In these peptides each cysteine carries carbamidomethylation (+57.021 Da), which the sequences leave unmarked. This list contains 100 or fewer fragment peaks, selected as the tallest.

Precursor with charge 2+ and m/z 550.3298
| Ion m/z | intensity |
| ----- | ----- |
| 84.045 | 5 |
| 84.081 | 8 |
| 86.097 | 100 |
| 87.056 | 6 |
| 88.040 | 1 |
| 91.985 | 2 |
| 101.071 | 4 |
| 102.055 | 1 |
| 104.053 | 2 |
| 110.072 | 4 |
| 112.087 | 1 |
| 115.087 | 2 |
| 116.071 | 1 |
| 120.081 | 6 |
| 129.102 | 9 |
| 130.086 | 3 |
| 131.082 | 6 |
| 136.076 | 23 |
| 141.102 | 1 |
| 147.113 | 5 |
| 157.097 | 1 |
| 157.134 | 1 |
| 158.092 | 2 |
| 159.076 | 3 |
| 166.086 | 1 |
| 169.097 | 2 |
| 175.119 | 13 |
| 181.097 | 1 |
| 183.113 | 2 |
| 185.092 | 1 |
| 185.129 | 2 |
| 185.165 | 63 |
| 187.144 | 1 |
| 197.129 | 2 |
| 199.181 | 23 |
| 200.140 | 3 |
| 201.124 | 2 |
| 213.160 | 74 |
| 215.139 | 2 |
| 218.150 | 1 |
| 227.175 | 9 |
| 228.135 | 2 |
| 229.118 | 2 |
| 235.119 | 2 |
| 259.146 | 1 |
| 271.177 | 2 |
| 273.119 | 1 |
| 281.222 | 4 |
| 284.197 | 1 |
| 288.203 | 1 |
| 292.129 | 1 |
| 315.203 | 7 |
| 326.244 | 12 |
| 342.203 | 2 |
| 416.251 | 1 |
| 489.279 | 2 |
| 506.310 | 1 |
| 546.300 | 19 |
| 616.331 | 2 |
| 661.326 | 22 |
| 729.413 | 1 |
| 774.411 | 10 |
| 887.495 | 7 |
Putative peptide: VLLIDGGGSLR, probability 0.99
Elemental formula: C48H86N14O15 | Calculated monoisotopic mass: 1098.6397 Da | Precursor mass error: +4.9 ppm | Share of listed intensity explained: 73% | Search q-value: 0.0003 | Protein's organism: Vibrio anguillarum | Measured neutral mass: 1098.645 Da | Order not shown by the fragments: V1-L2, G7-S9
Identified fragments: immonium L/I 86.097, immonium D 88.040, immonium R-NH3 112.087, y1-NH3 158.092, y1 175.119, internal-SL-H2O 183.113, a2 185.165, internal-LL-CO 199.181, internal-SL 201.124, b2 213.160, internal-LL 227.175, internal-ID 229.118, y2-NH3 271.177, y2 288.203, b3 326.244, internal-LID 342.203, y5 489.279, y6 546.300, y7 661.326, y8 774.411, y9 887.495
Looks chimeric with: KTESGLLYQVLTPAK, charge 3, m/z 549.98; its peaks: y1 147.113, y2 218.150, y3 315.203, y4 416.251, b6 616.331, b7 729.413

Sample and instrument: The sample derives from Vibrio anguillarum. The study examines how the fish pathogen Vibrio anguillarum adapts its proteome to conditions mimicking vibriosis: growth phase, oxidative stress, iron limitation and exposure to salmon serum (complement). Cell pellets and secretomes were profiled by label-free proteomics. Digested with trypsin. MS/MS on Q Exactive, fragmentation by HCD.